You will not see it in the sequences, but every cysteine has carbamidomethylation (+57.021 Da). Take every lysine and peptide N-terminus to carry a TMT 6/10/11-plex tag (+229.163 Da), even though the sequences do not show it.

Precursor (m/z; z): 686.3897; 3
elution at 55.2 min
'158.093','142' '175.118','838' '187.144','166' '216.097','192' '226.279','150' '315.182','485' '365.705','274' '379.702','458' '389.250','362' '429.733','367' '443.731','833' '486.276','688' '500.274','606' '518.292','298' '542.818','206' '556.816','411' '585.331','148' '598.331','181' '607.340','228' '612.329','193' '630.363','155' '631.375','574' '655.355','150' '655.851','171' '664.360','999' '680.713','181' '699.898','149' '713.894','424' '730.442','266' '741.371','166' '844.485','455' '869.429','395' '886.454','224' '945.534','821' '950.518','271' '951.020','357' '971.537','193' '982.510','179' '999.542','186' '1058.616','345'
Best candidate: QRDEQLLTNVLETLR
Match confidence: 0.99
Mods: only the fixed ones | Elemental formula: C85[13C]4H154N25[15N]O29 | Backbone bonds with an ion: 11 of 14 | Organism: Homo sapiens | Order not shown by the fragments: Q1-D3, T13-L14
Fragment assignments:
664.360,b9++
175.118,y1
443.731,b5++
945.534,y8
500.274,b6++
631.375,y5
315.182,b3++
379.702,b4++
844.485,y7
713.894,b10++
556.816,b7++
869.429,b5-NH3
389.250,y3
1058.616,y9
518.292,y4
730.442,y6
607.340,b8++
886.454,b5
612.329,b3-NH3
216.097,int(TN)
999.542,b6
680.713,p-NH3+++
598.331,b8-H2O++
982.510,b6-NH3
655.851,b9-NH3++
741.371,b4-NH3
655.355,b9-H2O++
158.093,y1-NH3

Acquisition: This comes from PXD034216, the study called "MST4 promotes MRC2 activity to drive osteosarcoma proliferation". Sample species: Homo sapiens. Sample details: strain: SaOS-2; material: osteosarcoma cells; tmt mix: MST4 overexpression and empty vector control, three replicates each. Protease used: trypsin. Instrument: Orbitrap Fusion (fragmentation by HCD).